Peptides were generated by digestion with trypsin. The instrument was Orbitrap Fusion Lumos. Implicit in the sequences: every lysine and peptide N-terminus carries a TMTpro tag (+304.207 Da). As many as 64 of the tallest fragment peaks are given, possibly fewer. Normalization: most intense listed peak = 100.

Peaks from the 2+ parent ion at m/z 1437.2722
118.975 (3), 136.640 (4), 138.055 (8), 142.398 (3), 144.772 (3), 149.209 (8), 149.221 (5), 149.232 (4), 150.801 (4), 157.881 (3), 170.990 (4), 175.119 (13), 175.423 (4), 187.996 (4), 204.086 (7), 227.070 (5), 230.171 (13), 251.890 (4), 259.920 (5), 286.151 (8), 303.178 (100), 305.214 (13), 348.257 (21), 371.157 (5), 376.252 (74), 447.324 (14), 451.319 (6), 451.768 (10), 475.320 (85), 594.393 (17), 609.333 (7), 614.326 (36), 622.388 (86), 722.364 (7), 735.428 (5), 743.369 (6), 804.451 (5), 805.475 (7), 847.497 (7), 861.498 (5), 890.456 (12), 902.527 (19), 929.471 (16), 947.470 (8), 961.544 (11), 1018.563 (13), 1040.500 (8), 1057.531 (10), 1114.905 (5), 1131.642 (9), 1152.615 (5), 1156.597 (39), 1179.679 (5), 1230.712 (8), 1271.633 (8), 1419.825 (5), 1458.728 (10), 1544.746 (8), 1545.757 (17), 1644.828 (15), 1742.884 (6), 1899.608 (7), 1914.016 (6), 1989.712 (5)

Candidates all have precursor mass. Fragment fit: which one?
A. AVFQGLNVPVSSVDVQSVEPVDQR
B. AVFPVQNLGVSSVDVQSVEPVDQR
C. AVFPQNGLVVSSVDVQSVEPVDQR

Option: C; peptide: AVFPQNGLVVSSVDVQSVEPVDQR.

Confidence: 99%
Assigned peaks:
  175.119 y_1
  286.151 y_2-NH3
  303.178 y_2
  305.214 cleaved tag
  348.257 a_1
  376.252 b_1
  447.324 a_2
  475.320 b_2
  594.393 a_3
  609.333 internal-PQNGLV
  614.326 y_5
  622.388 b_3
  743.369 y_6
  847.497 b_5
  929.471 y_8
  961.544 b_6
  1018.563 b_7
  1040.500 y_9-NH3
  1057.531 y_9
  1131.642 b_8
  1156.597 y_10
  1230.712 b_9
  1271.633 y_11
  1544.746 y_14
  1742.884 y_16